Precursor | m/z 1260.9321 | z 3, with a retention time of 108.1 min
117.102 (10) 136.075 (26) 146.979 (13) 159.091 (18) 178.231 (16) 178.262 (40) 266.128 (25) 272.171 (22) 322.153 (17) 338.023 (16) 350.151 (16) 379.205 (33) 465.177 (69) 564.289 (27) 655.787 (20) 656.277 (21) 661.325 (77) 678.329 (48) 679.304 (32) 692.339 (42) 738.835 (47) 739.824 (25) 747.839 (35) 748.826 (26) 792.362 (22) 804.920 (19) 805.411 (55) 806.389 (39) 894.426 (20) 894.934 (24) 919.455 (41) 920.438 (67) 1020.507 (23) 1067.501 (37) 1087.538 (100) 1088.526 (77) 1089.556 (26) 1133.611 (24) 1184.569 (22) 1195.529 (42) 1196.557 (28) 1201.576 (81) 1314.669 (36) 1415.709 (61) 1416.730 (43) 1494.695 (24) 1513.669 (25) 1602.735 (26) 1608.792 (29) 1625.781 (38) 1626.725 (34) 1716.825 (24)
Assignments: imm(Y) (136.075) | imm(W) (159.091) | int YW-CO (322.153) | int YW (350.151) | y6-NH3^2 (379.205) | int YWD (465.177) | b11^2 (655.787) | y5 (661.325) | b6 (678.329) | int PESIHQ (692.339) | b13-H2O^2 (747.839) | b7 (792.362) | y15-H2O^2 (894.934) | b8 (920.438) | b9 (1067.501) | y9 (1087.538) | y10-NH3 (1184.569) | b10 (1195.529) | y10 (1201.576) | y11 (1314.669) | y12 (1415.709) | y26^2 (1608.792) | b14 (1625.781)
Possible peptides: {"DPQSHLNQFQDTTIYWDYLTLNPESIHQITY": "90%"}
PTMs: none
Formula: C172H246N42O55
Monoisotopic mass: 3779.7744 Da
Intensity explained: 53%
Backbone bonds with an ion: 13 of 30
Precursor neutral mass: 3779.774 Da
Specificity: one end was not made by the enzyme

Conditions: Sample details: organism: Saccharomyces cerevisiae. Digestion of the proteins employed trypsin. The method of fragmentation was HCD.